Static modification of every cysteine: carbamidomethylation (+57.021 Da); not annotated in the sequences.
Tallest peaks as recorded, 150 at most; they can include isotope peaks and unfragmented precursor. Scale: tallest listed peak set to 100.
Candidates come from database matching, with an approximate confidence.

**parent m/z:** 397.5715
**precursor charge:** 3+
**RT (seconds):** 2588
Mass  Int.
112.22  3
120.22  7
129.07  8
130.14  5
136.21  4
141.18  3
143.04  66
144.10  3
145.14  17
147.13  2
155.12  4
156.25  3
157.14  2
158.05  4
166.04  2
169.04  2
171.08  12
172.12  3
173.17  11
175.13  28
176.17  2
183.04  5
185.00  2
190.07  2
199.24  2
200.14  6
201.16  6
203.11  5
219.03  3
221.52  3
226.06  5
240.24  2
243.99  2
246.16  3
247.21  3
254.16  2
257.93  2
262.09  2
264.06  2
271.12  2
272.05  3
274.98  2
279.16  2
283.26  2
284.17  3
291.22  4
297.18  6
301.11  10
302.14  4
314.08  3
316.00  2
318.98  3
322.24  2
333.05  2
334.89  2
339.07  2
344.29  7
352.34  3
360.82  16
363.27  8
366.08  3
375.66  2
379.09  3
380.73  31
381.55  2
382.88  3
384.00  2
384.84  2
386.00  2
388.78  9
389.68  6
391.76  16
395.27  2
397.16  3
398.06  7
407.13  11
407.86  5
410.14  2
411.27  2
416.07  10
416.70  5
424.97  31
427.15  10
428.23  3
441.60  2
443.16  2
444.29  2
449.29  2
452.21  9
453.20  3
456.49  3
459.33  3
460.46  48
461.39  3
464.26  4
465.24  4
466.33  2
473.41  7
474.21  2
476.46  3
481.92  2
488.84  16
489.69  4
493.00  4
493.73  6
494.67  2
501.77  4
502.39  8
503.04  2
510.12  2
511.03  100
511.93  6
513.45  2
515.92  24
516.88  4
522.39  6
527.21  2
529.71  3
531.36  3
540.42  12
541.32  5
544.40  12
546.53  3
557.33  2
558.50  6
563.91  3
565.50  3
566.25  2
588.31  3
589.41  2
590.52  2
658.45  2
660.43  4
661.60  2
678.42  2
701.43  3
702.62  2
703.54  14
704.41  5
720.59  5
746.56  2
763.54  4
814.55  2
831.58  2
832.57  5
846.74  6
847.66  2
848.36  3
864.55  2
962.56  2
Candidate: GLTAQYLLRR
P(correct): 99%
Molecular formula: C53H91N17O14 | Theoretical neutral mass: 1189.6931 Da | Intensity explained: 38% | Cleavages seen: 6 of 9 | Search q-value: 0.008 | Neutral mass: 1189.693 Da
Fragment assignments: a2+ 143.04, b2+ 171.08, y1+ 175.13, y5++ 360.82, p-H2O+++ 391.76, y6++ 424.97, y3-NH3+ 427.15, y3-NH3+ isotope 428.23, y7++ 460.46, y8++ 511.03, y4-NH3+ 540.42, y4-NH3+ isotope 541.32, y4+ 557.33

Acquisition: Sampled organism(s): Methylorubrum extorquens PA1. Conditions of this sample: strain: PA1; material: bacterial cells; setting: in planta (Arabidopsis thaliana phyllosphere). Enzymatic digestion was performed using trypsin. Which instrument and fragmentation? Orbitrap Fusion and HCD. Fragment m/z values are accurate only to about 0.5.